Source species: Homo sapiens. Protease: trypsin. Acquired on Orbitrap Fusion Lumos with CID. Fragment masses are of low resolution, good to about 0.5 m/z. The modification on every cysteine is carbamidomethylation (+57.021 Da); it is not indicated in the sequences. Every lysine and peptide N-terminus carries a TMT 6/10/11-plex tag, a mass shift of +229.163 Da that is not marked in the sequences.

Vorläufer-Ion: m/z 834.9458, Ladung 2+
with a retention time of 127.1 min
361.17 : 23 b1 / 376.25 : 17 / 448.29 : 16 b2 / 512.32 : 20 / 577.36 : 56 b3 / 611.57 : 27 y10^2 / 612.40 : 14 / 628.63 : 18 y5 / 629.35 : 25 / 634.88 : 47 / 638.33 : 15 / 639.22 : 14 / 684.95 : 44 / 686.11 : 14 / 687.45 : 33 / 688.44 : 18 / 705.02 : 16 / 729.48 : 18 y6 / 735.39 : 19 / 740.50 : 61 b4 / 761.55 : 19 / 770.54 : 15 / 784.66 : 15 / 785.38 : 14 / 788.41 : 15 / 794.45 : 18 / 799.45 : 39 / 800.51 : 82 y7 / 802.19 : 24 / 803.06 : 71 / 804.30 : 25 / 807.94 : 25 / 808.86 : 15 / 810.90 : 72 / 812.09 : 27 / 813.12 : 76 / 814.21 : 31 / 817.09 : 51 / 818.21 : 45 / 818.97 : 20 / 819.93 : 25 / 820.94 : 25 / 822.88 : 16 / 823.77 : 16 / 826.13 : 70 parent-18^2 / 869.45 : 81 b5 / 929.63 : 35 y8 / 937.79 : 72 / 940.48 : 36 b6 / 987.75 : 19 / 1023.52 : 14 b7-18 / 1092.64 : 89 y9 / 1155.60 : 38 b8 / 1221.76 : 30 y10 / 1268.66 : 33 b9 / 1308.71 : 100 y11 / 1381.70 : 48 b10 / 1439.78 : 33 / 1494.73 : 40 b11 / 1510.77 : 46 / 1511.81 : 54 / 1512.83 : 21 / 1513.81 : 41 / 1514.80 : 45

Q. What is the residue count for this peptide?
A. 12 amino acid residues.

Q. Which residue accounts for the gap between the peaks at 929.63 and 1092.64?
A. They sit 163.01 apart, and that matches tyrosine (Y) (residue mass 163.06).

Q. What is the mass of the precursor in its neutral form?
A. 1667.877 Da; that is (m/z − 1.00728) times 2.

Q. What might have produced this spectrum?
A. MSEYEATNLLIR
Confidence: very strong, 99%

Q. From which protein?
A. Protein virilizer homolog (VIRMA, Q69YN4), residues 722 to 733.